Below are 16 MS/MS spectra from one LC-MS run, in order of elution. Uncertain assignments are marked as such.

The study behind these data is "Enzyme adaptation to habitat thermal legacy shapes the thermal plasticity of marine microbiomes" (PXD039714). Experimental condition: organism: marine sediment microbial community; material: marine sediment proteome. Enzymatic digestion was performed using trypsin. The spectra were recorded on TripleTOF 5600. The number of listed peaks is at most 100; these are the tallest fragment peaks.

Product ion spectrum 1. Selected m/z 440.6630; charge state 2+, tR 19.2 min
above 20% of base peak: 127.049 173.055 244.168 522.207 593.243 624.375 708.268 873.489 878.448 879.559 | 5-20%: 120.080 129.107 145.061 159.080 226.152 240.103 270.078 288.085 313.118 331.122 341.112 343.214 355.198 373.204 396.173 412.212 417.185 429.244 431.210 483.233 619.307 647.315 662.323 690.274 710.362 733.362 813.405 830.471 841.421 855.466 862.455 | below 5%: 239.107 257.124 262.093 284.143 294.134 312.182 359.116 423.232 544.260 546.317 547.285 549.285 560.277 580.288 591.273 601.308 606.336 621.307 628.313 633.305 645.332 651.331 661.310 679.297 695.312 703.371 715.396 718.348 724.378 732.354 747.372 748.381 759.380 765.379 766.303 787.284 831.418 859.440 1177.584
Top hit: GDDAC[+45.9877]EPK
Confidence: 0.90
Alternative assignments: -
Annotation:
a2 145.061
b2 173.055
y2 244.168
b3 288.085
a4 331.122
b4-H2O 341.112
y3-H2O 355.198
b4 359.116
y3 373.204
y4 522.207
y5 593.243
y6 708.268

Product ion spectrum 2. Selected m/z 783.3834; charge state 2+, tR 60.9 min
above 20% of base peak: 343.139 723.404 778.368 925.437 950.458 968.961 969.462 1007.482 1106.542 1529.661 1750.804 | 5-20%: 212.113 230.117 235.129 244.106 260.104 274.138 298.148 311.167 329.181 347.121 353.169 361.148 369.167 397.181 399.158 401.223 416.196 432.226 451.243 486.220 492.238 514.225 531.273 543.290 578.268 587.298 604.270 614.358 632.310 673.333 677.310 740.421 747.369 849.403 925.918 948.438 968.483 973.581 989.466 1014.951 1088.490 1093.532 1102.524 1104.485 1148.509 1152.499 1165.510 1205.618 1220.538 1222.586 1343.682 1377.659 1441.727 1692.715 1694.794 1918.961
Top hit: MGATVVGTATSASGAER
Confidence: 0.99
Alternative assignments: -
Theoretical neutral mass: 1564.7515 Da; Matched intensity: 32%
Annotation:
b3 260.104
TAT internal 274.138
GATV internal 329.181
b4-H2O 343.139
b4 361.148
y9-H2O^2 416.196
y4 432.226
y7 677.310
y8 778.368
y9 849.403
y10 950.458
y11-H2O 989.466
y11 1007.482
y12 1106.542
y13 1205.618

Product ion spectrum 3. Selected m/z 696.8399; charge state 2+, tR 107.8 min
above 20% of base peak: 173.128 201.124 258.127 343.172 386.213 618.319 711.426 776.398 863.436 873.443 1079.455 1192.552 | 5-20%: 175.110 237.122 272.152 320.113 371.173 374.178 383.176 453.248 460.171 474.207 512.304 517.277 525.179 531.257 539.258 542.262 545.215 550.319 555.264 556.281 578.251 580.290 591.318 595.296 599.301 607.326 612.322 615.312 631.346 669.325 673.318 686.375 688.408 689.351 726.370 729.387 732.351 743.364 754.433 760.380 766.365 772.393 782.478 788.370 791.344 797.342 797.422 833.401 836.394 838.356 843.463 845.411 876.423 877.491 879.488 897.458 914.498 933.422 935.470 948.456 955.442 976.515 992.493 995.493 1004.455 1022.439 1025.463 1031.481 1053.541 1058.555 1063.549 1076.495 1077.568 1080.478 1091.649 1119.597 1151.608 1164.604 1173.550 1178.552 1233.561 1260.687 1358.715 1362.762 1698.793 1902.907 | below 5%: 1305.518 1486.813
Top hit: SIIGC[+45.9877]PSATGVADR
Confidence: 0.90
Alternative assignments: -
Annotation:
a2 173.128
b2 201.124
IGC[+45.9877] internal 320.113
y3-H2O 343.172
y5 517.277
y6 618.319
y7 689.351
y8 776.398
y9 873.443
b10 933.422
y10 1022.439
y11 1079.455
y12 1192.552

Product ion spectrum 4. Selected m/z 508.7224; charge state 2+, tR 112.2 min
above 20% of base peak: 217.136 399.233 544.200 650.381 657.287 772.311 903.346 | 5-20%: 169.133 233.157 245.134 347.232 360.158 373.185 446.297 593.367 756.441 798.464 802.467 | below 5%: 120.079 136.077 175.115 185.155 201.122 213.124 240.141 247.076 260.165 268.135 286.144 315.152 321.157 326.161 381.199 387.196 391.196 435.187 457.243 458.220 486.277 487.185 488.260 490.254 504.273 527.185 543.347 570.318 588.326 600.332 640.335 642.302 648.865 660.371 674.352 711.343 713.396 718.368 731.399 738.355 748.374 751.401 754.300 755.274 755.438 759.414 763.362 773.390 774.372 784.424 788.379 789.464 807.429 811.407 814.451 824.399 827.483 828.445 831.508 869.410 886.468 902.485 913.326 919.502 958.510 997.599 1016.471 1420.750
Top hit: LMDLGC[+45.9877]YR
Confidence: 0.45
Alternative assignments: LMDIGC[+45.9877]YR (0.45)
Mass alone cannot separate the I and L versions.
Annotation for the leading candidate:
immonium Y 136.077
a2 217.136
b2 245.134
MD internal 247.076
y2-NH3 321.157
b3 360.158
y3 487.185
y4 544.200
y5 657.287
y6-H2O 754.300
y6-NH3 755.274
y6 772.311
y7 903.346

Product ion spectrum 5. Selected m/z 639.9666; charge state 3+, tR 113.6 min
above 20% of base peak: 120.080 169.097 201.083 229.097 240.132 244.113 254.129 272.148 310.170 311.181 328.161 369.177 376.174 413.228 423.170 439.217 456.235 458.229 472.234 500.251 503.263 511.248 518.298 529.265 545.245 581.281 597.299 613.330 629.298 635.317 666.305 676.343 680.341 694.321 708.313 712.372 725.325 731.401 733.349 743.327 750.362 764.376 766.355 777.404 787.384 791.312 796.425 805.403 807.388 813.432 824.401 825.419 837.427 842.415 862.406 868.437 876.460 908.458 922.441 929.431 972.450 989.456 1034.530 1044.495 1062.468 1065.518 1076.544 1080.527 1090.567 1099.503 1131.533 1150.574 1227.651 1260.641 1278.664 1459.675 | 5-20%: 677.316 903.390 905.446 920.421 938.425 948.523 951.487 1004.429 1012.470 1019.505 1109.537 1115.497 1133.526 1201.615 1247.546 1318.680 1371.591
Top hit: NNVAGGTEVFEEAAAPAAEA
Confidence: 0.90
Alternative assignments: -
Theoretical neutral mass: 1916.8752 Da; Matched intensity: 26%
Annotation:
immonium F 120.080
y2-H2O 201.083
b2 229.097
b3 328.161
PAAE internal 369.177
y5 458.229
y6-H2O 511.248
y6 529.265
b8-H2O 725.325
b8 743.327
b9-H2O 824.401
b9 842.415
y10 929.431
b10-NH3 972.450
b10 989.456
b12 1247.546
b14-H2O 1371.591

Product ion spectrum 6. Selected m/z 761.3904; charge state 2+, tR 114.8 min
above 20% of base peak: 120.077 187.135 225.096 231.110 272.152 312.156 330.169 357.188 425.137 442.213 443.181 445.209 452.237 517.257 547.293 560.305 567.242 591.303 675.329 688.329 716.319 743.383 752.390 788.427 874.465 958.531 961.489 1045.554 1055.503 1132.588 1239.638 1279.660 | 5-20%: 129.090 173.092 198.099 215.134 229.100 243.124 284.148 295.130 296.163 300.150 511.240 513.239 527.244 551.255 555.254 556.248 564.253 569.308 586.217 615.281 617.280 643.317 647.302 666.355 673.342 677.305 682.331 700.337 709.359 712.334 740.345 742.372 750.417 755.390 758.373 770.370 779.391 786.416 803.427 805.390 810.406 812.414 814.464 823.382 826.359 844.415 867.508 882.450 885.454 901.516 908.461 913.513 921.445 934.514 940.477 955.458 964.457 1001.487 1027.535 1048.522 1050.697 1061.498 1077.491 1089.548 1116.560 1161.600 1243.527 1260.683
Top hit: QNFSSGIIDTIGNR
Confidence: 0.99
Alternative assignments: -
Theoretical neutral mass: 1520.7583 Da; Matched intensity: 26%
Annotation:
b2-H2O 225.096
y5 560.305
y6 675.329
precursor-H2O^2 752.390
y7 788.427
y8 901.516
y9 958.531
y10-H2O 1027.535
y10 1045.554
y11 1132.588
y12 1279.660

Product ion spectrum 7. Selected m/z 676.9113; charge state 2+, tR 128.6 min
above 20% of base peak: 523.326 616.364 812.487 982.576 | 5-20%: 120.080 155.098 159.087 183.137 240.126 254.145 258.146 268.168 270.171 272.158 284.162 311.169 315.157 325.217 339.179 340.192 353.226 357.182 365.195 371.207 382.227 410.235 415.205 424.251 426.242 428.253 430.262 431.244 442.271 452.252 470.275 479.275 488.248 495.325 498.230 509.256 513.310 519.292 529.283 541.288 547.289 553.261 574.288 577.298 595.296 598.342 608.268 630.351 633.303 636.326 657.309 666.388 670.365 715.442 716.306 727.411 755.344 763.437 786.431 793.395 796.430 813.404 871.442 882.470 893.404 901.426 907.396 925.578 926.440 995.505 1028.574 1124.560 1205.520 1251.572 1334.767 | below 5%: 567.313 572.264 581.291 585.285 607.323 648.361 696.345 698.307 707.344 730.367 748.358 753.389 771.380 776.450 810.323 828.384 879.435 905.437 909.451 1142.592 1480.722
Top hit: LGTVGLPVPGTTLK
Confidence: 0.45
Alternative assignments: IGTVGLPVPGTTLK (0.45)
Mass alone cannot separate the I and L versions.
Annotation for the leading candidate:
b3-H2O 254.145
GTV internal 258.146
GLP internal 268.168
b3 272.158
b5-H2O 410.235
b5 428.253
PVPGT internal 452.252
b6-H2O 523.326
y6 616.364
y7 715.442
y8 812.487
y9 925.578
y10 982.576

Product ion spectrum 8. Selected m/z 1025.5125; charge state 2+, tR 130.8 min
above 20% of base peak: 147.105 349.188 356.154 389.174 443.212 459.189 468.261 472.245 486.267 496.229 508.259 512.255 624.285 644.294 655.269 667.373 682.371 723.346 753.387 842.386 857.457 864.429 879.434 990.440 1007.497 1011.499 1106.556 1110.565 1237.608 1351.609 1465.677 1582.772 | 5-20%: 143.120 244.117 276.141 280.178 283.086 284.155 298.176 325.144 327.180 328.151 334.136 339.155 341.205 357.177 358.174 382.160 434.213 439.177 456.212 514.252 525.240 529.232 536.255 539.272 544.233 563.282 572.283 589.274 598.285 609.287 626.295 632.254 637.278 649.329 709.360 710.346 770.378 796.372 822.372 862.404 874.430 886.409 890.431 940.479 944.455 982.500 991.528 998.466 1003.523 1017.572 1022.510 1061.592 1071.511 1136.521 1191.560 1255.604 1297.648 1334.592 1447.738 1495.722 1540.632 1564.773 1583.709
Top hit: AVPSLSEQQVEEAGIYMAK
Confidence: 0.90
Alternative assignments: -
Theoretical neutral mass: 2049.0089 Da; Matched intensity: 18%
Annotation:
a2 143.120
y3 349.188
y4 512.255
y6 682.371
y7 753.387
y8-H2O 864.429
b9 940.479
y9 1011.499
b10-NH3 1022.510
y10 1110.565
b12 1297.648
y13 1495.722
y14-H2O 1564.773
y14 1582.772

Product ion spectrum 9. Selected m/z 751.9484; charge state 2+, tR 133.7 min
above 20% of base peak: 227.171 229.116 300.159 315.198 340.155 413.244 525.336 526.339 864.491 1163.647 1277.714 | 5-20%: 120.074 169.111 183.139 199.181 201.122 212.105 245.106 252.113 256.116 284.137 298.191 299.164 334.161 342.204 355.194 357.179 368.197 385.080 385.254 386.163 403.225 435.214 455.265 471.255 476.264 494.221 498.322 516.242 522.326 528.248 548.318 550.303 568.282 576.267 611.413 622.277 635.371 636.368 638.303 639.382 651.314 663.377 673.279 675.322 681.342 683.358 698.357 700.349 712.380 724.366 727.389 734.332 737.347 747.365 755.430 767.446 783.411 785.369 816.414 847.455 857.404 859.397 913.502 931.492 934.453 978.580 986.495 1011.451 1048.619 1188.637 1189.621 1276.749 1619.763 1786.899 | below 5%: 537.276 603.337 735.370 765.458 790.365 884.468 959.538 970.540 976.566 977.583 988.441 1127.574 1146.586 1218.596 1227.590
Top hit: ILLDALPNQPLPAK
Confidence: 0.99
Alternative assignments: -
Theoretical neutral mass: 1501.8868 Da; Matched intensity: 39%
Annotation:
a2 199.181
y2-NH3 201.122
b2 227.171
LDA internal 300.159
y3 315.198
LLD internal 342.204
LLDA internal 413.244
y5 525.336
PNQPL internal 550.303
y6-NH3 636.368
y7 767.446
y8-NH3 847.455
y8 864.491
y9 977.583
b9 978.580
y10 1048.619
y11 1163.647
y12 1276.749

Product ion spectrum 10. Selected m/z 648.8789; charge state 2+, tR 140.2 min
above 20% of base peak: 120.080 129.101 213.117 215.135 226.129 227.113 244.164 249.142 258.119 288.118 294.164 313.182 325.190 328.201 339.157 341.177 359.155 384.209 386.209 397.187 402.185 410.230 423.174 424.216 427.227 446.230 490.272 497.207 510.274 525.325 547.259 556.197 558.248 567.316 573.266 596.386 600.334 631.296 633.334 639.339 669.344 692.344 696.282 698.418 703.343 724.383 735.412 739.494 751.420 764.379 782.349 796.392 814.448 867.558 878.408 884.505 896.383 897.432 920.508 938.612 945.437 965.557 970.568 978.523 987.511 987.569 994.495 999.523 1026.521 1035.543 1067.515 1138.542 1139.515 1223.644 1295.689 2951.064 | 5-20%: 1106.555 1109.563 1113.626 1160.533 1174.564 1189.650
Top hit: TADAAGALAVLVPK
Confidence: 0.90
Alternative assignments: -
Theoretical neutral mass: 1295.7449 Da; Matched intensity: 15%
Annotation:
y1-H2O 129.101
y2 244.164
b3 288.118
b4 359.155
b7 558.248
y7 739.494
y9 867.558
y10 938.612

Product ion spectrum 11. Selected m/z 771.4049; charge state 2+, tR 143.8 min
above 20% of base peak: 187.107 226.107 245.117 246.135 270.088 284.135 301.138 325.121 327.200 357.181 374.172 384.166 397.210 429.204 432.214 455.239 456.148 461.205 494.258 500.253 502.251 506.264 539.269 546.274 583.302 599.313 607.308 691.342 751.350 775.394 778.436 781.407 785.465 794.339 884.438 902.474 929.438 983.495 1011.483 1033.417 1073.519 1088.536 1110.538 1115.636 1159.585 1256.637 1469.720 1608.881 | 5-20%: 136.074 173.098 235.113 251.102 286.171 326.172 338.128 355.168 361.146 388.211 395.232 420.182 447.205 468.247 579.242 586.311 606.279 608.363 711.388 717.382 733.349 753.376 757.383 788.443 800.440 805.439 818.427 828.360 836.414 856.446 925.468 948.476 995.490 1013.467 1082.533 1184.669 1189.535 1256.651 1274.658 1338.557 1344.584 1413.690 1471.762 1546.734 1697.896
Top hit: ATIPAGEPWLMEVK
Confidence: 0.45
Alternative assignments: ATLPAGEPWLMEVK (0.45)
Mass alone cannot separate the I and L versions.
Annotation for the leading candidate:
b3 286.171
y4 506.264
y6 805.439
y7 902.474
y9 1088.536
y10 1159.585
y11 1256.637

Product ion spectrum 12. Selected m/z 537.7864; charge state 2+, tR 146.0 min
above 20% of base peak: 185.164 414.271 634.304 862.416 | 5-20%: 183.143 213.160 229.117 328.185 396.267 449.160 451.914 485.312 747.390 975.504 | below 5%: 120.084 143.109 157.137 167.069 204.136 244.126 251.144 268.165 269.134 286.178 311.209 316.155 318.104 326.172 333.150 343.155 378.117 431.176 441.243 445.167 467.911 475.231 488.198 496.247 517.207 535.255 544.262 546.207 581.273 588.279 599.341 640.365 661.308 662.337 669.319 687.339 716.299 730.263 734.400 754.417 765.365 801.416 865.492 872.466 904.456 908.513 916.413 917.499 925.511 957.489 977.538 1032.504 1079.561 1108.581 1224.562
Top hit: VIDLC[+45.9877]APIGK
Confidence: 0.90
Alternative assignments: -
Annotation:
a2 185.164
y2 204.136
b2 213.160
ID internal 229.117
PIG internal 268.165
b3 328.185
DLC[+45.9877] internal 378.117
y4 414.271
LC[+45.9877]AP internal 431.176
y5 485.312
y6 634.304
b6 661.308
y7 747.390
y8 862.416
y9-H2O 957.489
y9 975.504

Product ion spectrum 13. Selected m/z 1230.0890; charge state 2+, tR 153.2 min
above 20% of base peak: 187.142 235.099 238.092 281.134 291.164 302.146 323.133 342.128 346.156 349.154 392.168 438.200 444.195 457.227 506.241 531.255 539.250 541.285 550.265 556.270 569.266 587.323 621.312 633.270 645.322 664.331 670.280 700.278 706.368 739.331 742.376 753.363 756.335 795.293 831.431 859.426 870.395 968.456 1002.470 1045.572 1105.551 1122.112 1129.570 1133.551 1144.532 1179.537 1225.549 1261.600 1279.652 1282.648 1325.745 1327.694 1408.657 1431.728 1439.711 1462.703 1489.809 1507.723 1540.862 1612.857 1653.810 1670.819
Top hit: TLEETGGTYVEPTIFDGVSNAMK
Confidence: 0.90
Alternative assignments: -
Theoretical neutral mass: 2458.1574 Da; Matched intensity: 26%
Annotation:
a2 187.142
y5 550.265
b5-H2O 556.270
y7 706.368
y9 968.456
y12-H2O 1261.600
y12 1279.652
y13 1408.657
y14 1507.723
y15-NH3 1653.810
y15 1670.819

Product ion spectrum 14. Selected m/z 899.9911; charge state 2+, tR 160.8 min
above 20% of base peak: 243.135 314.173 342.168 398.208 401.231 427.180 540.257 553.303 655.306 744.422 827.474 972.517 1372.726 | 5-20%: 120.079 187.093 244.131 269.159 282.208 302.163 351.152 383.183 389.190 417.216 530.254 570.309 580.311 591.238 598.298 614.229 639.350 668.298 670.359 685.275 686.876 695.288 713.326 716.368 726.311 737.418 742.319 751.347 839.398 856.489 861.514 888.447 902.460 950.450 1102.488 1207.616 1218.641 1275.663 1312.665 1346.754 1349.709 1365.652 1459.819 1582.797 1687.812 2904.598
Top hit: IEALPGFVPMPSTAAGLK
Confidence: 0.90
Alternative assignments: -
Theoretical neutral mass: 1797.9699 Da; Matched intensity: 36%
Annotation:
immonium F 120.079
b2 243.135
TAA internal 244.131
b3 314.173
y14^2 686.876
y8 744.422
b8 827.474
y10 972.517
y12 1218.641
y13 1275.663
y14 1372.726

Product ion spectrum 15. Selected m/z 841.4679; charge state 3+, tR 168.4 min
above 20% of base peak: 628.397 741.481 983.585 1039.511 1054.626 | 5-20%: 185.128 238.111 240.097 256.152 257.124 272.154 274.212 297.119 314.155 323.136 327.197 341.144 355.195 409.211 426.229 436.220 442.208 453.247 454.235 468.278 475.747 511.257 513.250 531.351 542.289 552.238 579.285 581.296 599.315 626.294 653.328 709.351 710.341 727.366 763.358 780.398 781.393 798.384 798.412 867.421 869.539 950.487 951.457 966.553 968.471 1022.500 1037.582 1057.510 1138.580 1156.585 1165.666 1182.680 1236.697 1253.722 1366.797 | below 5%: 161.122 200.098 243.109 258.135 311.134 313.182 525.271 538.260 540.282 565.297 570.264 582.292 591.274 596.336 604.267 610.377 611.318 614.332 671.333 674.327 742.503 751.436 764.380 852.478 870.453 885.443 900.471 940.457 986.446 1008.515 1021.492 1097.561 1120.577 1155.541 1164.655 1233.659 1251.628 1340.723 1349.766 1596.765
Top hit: QQTLQQASTAILAQANQLPSAVLK
Confidence: 0.90
Alternative assignments: -
Theoretical neutral mass: 2521.3864 Da; Matched intensity: 18%
Annotation:
b2-NH3 240.097
b2 257.124
b3-NH3 341.144
b4-H2O 453.247
b4-NH3 454.235
b5-H2O 581.296
b5-NH3 582.292
b5 599.315
b6-NH3 710.341
b6 727.366
b7-H2O 780.398
b7-NH3 781.393
b7 798.412
b8-H2O 867.421
b8 885.443
b9-H2O 968.471
b10-H2O 1039.511

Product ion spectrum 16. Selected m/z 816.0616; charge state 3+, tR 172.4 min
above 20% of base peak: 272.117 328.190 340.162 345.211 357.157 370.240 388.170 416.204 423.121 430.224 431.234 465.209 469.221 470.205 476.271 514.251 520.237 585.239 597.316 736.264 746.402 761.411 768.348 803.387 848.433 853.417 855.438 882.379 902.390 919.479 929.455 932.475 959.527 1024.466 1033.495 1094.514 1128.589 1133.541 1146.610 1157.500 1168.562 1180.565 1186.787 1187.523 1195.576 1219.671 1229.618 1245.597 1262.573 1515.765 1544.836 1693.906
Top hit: AEAVADDETLDGLINASDAVMVAR
Confidence: 0.90
Alternative assignments: -
Theoretical neutral mass: 2445.1693 Da; Matched intensity: 22%
Annotation:
y8-NH3^2 416.204
y4 476.271
y7 761.411
y8 848.433
b9 902.390
y9 919.479
y11-H2O 1128.589
y11 1146.610
b12 1187.523
y15 1544.836